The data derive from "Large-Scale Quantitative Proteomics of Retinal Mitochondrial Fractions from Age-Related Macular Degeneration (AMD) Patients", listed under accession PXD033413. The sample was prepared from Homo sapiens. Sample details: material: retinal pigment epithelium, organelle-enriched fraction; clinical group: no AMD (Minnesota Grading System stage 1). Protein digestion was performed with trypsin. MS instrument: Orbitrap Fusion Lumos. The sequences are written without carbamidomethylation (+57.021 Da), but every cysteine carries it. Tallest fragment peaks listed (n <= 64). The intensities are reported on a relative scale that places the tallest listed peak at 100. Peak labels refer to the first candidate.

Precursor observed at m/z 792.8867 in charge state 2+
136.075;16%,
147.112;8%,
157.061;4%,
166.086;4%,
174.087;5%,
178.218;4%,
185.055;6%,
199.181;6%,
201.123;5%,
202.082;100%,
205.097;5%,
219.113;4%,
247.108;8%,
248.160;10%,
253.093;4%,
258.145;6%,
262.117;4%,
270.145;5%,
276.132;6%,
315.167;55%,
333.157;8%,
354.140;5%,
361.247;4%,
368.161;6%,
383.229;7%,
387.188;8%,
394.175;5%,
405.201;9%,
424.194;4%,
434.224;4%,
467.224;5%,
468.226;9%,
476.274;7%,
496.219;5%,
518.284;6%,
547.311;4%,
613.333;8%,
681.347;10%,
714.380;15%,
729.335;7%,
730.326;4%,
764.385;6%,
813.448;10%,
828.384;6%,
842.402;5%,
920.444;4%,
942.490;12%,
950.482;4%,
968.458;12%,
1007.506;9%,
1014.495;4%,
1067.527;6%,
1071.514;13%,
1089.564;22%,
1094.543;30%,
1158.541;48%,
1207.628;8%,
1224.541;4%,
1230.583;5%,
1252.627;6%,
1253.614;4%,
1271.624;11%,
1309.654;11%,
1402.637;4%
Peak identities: 147.112 y1, 248.160 y2, 361.247 y3, 476.274 y4, 613.333 y5, 714.380 y6, 813.448 y7, 942.490 y8, 1089.564 y9, 1252.627 y10, 1309.654 y11, 764.385 y13^2, 276.132 b3, 333.157 b4, 496.219 b5, 1224.541 b11, 468.226 a5, 354.140 int. THD, 368.161 int. FGY, 467.224 int. EVTH, 136.075 Y immonium
Best match: GAFGYFEVTHDITK (prob. 99%)
Elemental formula: C74H105N17O22
Calculated monoisotopic mass: 1583.7620 Da
Precursor error: -2.0 ppm
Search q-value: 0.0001
Protein: Catalase (CAT, P04040)
Precursor neutral mass: 1583.759 Da
Termini: one end was not made by the enzyme
Order not fixed by the main ion series: A2-F3